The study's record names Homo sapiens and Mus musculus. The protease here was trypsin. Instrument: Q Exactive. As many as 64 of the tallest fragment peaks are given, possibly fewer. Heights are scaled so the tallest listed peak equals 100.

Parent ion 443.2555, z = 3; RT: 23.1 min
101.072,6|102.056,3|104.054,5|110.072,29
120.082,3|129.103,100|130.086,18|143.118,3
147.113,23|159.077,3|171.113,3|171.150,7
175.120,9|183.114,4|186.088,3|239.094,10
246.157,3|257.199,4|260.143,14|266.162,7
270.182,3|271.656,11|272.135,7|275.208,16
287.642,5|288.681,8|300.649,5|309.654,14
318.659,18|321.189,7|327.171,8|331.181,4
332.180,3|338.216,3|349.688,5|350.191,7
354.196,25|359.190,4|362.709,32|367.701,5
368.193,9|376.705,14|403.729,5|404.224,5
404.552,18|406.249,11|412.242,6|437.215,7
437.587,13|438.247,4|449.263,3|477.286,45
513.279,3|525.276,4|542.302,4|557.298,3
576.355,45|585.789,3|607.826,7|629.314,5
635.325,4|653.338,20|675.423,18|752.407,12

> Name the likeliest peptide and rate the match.
HKTTGQVVAMKK
Match probability: 0.99

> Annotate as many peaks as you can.
129.103 y1-H2O; 477.286 y4; 576.355 y5; 110.072 imm H; 147.113 y1; 653.338 b6; 318.659 b6-NH3++; 130.086 y1-NH3; 675.423 y6; 275.208 y2; 376.705 b7++; 260.143 internal-MK; 752.407 b7; 406.249 y3; 368.193 b7-NH3++; 327.171 b6++; 288.681 y5++; 266.162 b2; 321.189 y9+++; 101.072 imm Q; 104.054 imm M; 367.701 b7-H2O++; 257.199 y2-H2O; 331.181 internal-AMK; 635.325 b6-H2O; 525.276 b5; 171.113 internal-VA; 338.216 y6++; 186.088 internal-GQ; 270.182 internal-VVA; 159.077 internal-TG; 143.118 internal-VA-CO